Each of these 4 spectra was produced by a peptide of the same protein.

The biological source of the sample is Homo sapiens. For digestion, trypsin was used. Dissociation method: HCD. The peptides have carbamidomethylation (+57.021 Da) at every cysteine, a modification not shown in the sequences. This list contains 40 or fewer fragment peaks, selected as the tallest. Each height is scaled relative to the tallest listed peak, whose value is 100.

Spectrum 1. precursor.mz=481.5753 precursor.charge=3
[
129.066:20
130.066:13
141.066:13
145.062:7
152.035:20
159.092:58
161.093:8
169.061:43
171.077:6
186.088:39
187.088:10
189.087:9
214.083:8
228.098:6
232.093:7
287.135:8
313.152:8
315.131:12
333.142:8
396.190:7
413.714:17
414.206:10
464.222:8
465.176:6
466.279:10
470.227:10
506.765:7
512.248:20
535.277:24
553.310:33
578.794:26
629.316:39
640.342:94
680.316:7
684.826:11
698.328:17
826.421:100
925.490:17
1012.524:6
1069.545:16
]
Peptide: GQTSGSVWSSYRK
ID confidence: 0.99
Could also be: none close
Interpreted peaks: 466.279 = y3, 553.310 = y4, 640.342 = y5, 826.421 = y6, 413.714 = y6²⁺, 925.490 = y7, 1012.524 = y8, 506.765 = y8²⁺, 1069.545 = y9, 535.277 = y9²⁺, 578.794 = y10²⁺, 629.316 = y11²⁺, 186.088 = b2, 287.135 = b3, 684.826 = y12-NH3²⁺, 169.061 = b2-NH3, 145.062 = int(SG), 161.093 = int(TS-CO), 171.077 = int(TS-H2O), 189.087 = int(TS), 214.083 = int(SGS-H2O), 232.093 = int(SGS), 333.142 = int(TSGS), 159.092 = imm. W

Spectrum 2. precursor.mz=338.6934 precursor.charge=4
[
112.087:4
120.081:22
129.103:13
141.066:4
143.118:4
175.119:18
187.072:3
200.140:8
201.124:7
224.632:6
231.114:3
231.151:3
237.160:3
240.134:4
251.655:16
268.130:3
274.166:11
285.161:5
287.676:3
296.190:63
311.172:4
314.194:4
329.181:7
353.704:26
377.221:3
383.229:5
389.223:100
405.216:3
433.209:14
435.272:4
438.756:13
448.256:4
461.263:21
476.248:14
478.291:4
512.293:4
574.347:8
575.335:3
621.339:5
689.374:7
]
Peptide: AKEFVADIFRR
ID confidence: 0.99
Could also be: none close
Interpreted peaks: 175.119 = y1, 478.291 = y3, 296.190 = y4²⁺, 353.704 = y5²⁺, 389.223 = y6²⁺, 438.756 = y7²⁺, 512.293 = y8²⁺, 200.140 = b2, 329.181 = b3, 476.248 = b4, 314.194 = y2-NH3, 461.263 = y3-NH3, 574.347 = y4-NH3, 287.676 = y4-NH3²⁺, 689.374 = y5-NH3, 311.172 = b3-H2O, 448.256 = a4, 187.072 = int(AD), 405.216 = int(KEF), 433.209 = int(FVAD), 112.087 = imm. R-NH3, 120.081 = imm. F

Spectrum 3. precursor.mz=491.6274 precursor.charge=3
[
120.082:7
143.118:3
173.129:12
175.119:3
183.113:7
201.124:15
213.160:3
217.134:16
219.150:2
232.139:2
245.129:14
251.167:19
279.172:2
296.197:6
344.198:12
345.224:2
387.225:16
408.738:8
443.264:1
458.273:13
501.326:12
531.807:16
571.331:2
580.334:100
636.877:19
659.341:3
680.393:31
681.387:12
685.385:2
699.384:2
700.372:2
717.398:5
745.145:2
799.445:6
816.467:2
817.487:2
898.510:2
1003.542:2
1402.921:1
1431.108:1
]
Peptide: ISLPFVVTDLRGR
ID confidence: 0.99
Could also be: none close
Interpreted peaks: 175.119 = y1, 232.139 = y2, 501.326 = y4, 251.167 = y4²⁺, 717.398 = y6, 816.467 = y7, 408.738 = y7²⁺, 458.273 = y8²⁺, 531.807 = y9²⁺, 580.334 = y10²⁺, 387.225 = y10³⁺, 636.877 = y11²⁺, 680.393 = y12²⁺, 201.124 = b2, 700.372 = y6-NH3, 799.445 = y7-NH3, 898.510 = y8-NH3, 571.331 = y10-H2O²⁺, 183.113 = b2-H2O, 296.197 = b3-H2O, 173.129 = a2, 217.134 = int(PF-CO), 245.129 = int(PF), 344.198 = int(PFV), 443.264 = int(PFVV), 659.341 = int(PFVVTD), 120.082 = imm. F

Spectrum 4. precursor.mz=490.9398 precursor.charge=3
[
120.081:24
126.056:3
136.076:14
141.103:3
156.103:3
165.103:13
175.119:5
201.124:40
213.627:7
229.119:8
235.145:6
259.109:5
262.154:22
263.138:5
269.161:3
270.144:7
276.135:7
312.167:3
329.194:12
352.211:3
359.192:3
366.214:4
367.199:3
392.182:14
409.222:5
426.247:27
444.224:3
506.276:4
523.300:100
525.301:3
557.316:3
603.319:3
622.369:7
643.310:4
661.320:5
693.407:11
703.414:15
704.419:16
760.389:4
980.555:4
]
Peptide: DIYVSTVAVPPPGR
ID confidence: 0.99
Could also be: none close
Interpreted peaks: 175.119 = y1, 329.194 = y3, 165.103 = y3²⁺, 426.247 = y4, 213.627 = y4²⁺, 523.300 = y5, 262.154 = y5²⁺, 622.369 = y6, 693.407 = y7, 980.555 = y10, 229.119 = b2, 392.182 = b3, 312.167 = y3-NH3, 409.222 = y4-NH3, 506.276 = y5-NH3, 661.320 = b6-H2O, 760.389 = b7-H2O, 201.124 = a2, 235.145 = int(YV-CO), 263.138 = int(YV), 359.192 = int(STVA), 136.076 = imm. Y

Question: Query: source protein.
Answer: DDB1- and CUL4-associated factor 15 (DCAF15, Q66K64).

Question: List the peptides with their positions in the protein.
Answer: DIYVSTVAVPPPGR (179-192), AKEFVADIFRR (320-330), ISLPFVVTDLRGR (413-425), GQTSGSVWSSYRK (541-553).

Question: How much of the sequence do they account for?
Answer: Coverage 8% (51/600 residues).